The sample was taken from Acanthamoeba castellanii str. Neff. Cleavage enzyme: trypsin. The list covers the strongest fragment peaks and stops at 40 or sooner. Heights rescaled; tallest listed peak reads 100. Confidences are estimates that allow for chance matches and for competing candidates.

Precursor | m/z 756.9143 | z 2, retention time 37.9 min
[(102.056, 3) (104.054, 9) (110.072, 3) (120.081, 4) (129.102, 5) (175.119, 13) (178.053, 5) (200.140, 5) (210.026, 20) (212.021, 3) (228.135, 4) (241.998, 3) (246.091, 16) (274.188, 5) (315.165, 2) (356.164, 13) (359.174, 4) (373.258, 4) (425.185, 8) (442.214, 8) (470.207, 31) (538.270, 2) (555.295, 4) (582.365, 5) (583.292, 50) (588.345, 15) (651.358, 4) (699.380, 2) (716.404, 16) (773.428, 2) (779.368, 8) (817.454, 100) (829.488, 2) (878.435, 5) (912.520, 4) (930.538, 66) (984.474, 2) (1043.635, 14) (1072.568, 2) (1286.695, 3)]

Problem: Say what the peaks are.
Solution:
104.054: imm(M)
175.119: y1
200.140: internal-NL-28
228.135: internal-NL
246.091: internal-MN
274.188: y2
315.165: internal-SQV
356.164: b3
359.174: internal-LMN
373.258: y3
442.214: a4
470.207: b4
555.295: a5
583.292: b5
588.345: y5
699.380: y6-17
716.404: y6
817.454: y7
912.520: y8-18
930.538: y8

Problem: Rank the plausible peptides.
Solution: (-17.03)-QLMNLITQSQVVR (99%)

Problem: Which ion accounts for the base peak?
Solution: For m/z 817.454, the assignment is y7: the last 7 residues (TQSQVVR), charge 1+.

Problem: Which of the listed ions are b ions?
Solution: b3, b4 and b5.